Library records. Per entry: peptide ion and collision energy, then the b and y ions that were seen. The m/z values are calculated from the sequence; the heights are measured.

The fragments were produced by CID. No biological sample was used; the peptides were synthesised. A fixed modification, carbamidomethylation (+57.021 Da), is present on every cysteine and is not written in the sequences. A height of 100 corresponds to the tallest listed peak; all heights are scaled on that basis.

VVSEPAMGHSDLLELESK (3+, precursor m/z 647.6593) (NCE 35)
199.144/3.0 b2+
763.880/18.0 y14++
828.401/2.0 y15++
871.917/100.0 y16++
921.451/3.0 y17++

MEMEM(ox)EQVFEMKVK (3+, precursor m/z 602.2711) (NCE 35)
187.642/2.0 y3++
261.090/11.0 b2+
392.131/2.0 b3+
521.173/2.0 b4+
642.820/5.0 y10++
707.341/13.0 y11++
772.862/100.0 y12++
797.251/3.0 b6+
837.383/45.0 y13++

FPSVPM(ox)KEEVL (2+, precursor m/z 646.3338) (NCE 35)
231.170/5.0 y2+
245.128/9.0 b2+
332.160/6.0 b3+
431.229/53.0 b4+
466.731/3.0 b8++
528.282/4.0 b5+
531.252/18.0 b9++
572.800/25.0 y10++
580.786/51.0 b10++
617.350/4.0 y5+
675.317/10.0 b6+
764.386/2.0 y6+
803.412/3.0 b7+
861.439/100.0 y7+
932.455/3.0 b8+
960.507/5.0 y8+
1047.539/12.0 y9+
1061.497/18.0 b9+
1160.566/4.0 b10+

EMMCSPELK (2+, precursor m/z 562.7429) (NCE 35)
260.197/8.0 y2+
261.090/8.0 b2+
367.181/5.0 y6++
389.239/2.0 y3+
392.131/5.0 b3+
486.292/52.0 y4+
498.222/2.0 y8++
552.161/2.0 b4+
573.324/100.0 y5+
639.194/2.0 b5+
733.355/54.0 y6+
864.395/25.0 y7+
865.289/10.0 b7+
978.373/3.0 b8+

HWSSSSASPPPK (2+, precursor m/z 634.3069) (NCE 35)
244.166/3.0 y2+
324.146/44.0 b2+
341.218/8.0 y3+
411.178/4.0 b3+
438.271/30.0 y4+
498.210/1.0 b4+
512.728/2.0 b10++
525.303/5.0 y5+
561.254/1.0 b11++
565.777/7.0 y11++
585.242/1.0 b5+
596.340/2.0 y6+
683.372/4.0 y7+
743.311/3.0 b7+
770.404/4.0 y8+
830.343/20.0 b8+
857.436/16.0 y9+
927.396/4.0 b9+
944.468/100.0 y10+
1024.448/2.0 b10+
1130.548/29.0 y11+

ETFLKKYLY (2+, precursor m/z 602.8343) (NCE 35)
182.081/7.2 y1+
231.098/5.8 b2+
293.665/1.4 y4++
295.165/20.3 y2+
357.713/1.4 y5++
378.166/14.5 b3+
414.255/8.7 y6++
455.755/5.8 b7++
458.229/5.8 y3+
487.789/100.0 y7++
491.250/10.1 b4+
512.297/44.9 b8++
538.313/92.8 y8++
586.324/55.1 y4+
619.345/4.3 b5+
714.419/58.0 y5+
747.440/13.0 b6+
827.503/34.8 y6+
910.503/17.4 b7+
974.571/24.6 y7+
1023.587/21.7 b8+
1075.619/1.4 y8+

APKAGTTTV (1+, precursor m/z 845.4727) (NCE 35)
297.192/6.0 b3+
368.229/11.0 b4+
425.251/5.0 b5+
526.298/22.0 b6+
549.288/9.0 y6+
627.346/40.0 b7+
677.383/100.0 y7+
728.394/54.0 b8+
774.436/12.0 y8+

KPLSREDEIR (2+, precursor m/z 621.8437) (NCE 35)
175.119/2.2 y1+
288.203/80.0 y2+
339.239/2.2 b3+
356.211/1.1 b6++
409.212/1.1 y6++
417.246/38.9 y3+
426.271/2.2 b4+
452.728/3.3 y7++
478.246/2.2 b8++
509.270/8.9 y8++
532.273/10.0 y4+
534.788/2.2 b9++
557.796/17.8 y9++
582.372/7.8 b5+
661.315/6.7 y5+
711.415/7.8 b6+
826.442/57.8 b7+
904.448/2.2 y7+
955.484/100.0 b8+
1017.532/2.2 y8+
1068.568/12.2 b9+

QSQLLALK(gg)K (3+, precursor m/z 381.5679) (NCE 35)
147.113/11.0 y1+
195.129/1.0 y2++
216.098/1.0 b2+
251.671/22.0 y3++
287.190/76.0 y4++
344.156/59.0 b3+
389.251/31.0 y2+
400.274/12.0 y6++
457.241/59.0 b4+
464.303/6.0 y7++
498.795/3.0 b8++
502.335/63.0 y3+
507.819/5.0 y8++
570.325/23.0 b5+
573.372/100.0 y4+
641.362/14.0 b6+
686.456/4.0 y5+
754.446/1.0 b7+